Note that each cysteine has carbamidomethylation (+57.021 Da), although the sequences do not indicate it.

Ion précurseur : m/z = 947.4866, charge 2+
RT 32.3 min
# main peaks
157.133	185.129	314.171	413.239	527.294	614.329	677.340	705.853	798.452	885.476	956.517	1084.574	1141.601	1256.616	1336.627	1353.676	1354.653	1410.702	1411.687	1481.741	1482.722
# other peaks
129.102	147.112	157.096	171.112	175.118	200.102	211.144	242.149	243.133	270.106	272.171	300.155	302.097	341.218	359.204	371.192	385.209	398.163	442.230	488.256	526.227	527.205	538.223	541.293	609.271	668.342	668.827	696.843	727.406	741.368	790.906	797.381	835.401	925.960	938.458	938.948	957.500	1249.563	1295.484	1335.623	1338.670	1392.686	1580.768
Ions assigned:
m/z 175.118: y1+
m/z 272.171: y2+
m/z 359.204: y3+
m/z 527.294: y5+
m/z 614.329: y6+
m/z 727.406: y7+
m/z 798.452: y8+
m/z 885.476: y9+
m/z 956.517: y10+
m/z 1084.574: y11+
m/z 1141.601: y12+
m/z 1256.616: y13+
m/z 1353.676: y14+
m/z 677.340: y14++
m/z 1410.702: y15+
m/z 705.853: y15++
m/z 1481.741: y16+
m/z 741.368: y16++
m/z 790.906: y17++
m/z 185.129: b2+
m/z 314.171: b3+
m/z 413.239: b4+
m/z 541.293: b6+
m/z 938.458: b10+
m/z 668.342: y14-H2O++
m/z 668.827: y14-NH3++
m/z 1392.686: y15-H2O+
m/z 696.843: y15-H2O++
m/z 157.133: a2+
m/z 171.112: internal VA
m/z 200.102: internal QA
m/z 243.133: internal LE
m/z 300.155: internal EVA
Assignment: ALEVAGPDGQASAISPASPR, confident
Mods: none | Monoisotopic mass: 1892.9592 Da | Mass error: -0.3 ppm | Explained intensity: 74% | Bonds covered: 17 of 19 | Observed mass: 1892.959 Da

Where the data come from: The sample: run type: standard. Fragmentation = HCD. The peptides are synthetic standards.